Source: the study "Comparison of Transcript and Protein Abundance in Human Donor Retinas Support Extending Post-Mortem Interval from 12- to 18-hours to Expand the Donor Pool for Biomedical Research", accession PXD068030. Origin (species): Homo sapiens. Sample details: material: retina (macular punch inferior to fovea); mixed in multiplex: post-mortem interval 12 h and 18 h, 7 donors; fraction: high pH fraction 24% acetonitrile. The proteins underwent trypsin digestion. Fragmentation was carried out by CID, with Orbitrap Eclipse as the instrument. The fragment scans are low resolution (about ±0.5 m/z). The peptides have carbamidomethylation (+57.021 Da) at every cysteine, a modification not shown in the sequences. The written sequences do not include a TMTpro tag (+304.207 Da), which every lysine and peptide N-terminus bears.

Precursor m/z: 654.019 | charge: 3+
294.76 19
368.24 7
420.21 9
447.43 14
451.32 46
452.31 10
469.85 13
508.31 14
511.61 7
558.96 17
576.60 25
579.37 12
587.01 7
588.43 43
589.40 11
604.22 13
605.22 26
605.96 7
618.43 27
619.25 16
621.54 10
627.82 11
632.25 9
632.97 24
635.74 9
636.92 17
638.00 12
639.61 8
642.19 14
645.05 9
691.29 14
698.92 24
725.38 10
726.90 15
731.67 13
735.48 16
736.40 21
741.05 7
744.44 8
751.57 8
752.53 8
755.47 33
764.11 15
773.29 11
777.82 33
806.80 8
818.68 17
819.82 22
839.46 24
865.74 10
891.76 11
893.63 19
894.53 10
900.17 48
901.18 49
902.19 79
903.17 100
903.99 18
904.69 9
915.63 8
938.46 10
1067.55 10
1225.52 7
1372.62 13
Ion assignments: 451.32 (y1); 588.43 (y2); 294.76 (y2++); 735.48 (y3); 368.24 (y3++); 893.63 (y5); 447.43 (y5++); 618.43 (y9++); 725.38 (b3); 839.46 (b5); 938.46 (b6); 469.85 (b6++); 1067.55 (b7); 1225.52 (b9); 1372.62 (b10); 755.47 (b11++); 579.37 (b2-NH3); 452.31 (y1 isotope); 589.40 (y2 isotope); 894.53 (y5 isotope)
Candidate sequences: {"YQEGGVESAFHK": "high"}
Elemental formula: C76[13C]14H136N18[15N]4O26 | Explained intensity: 30% | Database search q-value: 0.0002 | Neutral mass: 1959.035 Da | Order not fixed by the main ion series: Y1-E3, S8-A9